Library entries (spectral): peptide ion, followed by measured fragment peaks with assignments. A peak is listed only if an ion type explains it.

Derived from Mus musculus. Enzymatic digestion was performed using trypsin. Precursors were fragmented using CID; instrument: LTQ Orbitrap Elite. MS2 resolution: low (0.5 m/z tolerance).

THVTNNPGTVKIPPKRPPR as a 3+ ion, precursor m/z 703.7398
#1 239.00: 84 b2+
#2 338.29: 72 b3+
#3 667.29: 82 b6+
#4 668.33: 32 b6+ isotope
#5 670.23: 166 y18+++
#6 673.51: 95 y12++
#7 680.85: 83 b13++
#8 721.92: 54 y13++
#9 778.91: 32 y14++
#10 836.40: 109 y15++
#11 847.57: 23 y7+
#12 848.45: 15 y7+ isotope
#13 886.99: 587 y16++
#14 936.44: 1000 y17++
Confidence: very strong